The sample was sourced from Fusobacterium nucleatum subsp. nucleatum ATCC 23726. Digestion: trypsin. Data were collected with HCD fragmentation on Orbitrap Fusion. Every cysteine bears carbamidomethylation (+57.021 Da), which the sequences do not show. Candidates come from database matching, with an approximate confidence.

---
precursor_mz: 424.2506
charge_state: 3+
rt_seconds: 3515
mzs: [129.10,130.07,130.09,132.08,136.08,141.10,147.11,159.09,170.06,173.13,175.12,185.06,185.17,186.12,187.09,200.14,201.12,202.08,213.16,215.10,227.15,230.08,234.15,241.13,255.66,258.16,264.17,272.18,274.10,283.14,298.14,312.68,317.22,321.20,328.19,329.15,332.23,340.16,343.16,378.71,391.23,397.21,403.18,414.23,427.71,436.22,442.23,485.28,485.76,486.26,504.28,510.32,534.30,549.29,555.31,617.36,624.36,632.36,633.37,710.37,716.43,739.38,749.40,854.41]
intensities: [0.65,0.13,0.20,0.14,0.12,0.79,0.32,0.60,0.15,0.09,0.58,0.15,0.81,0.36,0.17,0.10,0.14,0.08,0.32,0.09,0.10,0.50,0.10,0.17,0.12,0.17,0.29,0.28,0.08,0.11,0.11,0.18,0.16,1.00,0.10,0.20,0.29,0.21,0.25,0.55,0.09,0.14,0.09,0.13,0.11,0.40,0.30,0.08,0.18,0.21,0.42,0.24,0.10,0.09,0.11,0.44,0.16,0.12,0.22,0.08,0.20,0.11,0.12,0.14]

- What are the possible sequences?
  1. IVDNIVIGDGKK	near certain, 99%

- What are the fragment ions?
  147.11 = y1 +K, 332.23 = y3 +GK, 504.28 = y5 +GD, 617.36 = y6 +I, 716.43 = y7 +V, 213.16 = b2 +IV, 328.19 = b3 +D, 442.23 = b4 +N, 555.31 = b5 +I, 129.10 = y1-H2O, 130.09 = y1-NH3, 185.17 = a2, 414.23 = a4, 230.08 = int(GDG), 329.15 = int(VDN), 343.16 = int(DNI)

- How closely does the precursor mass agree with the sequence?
  m/z (calc) = 424.2504; error = +0.6 ppm.

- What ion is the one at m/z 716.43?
  m/z 716.43 is due to y7, that is, the last 7 residues (VIGDGKK), charge 1+.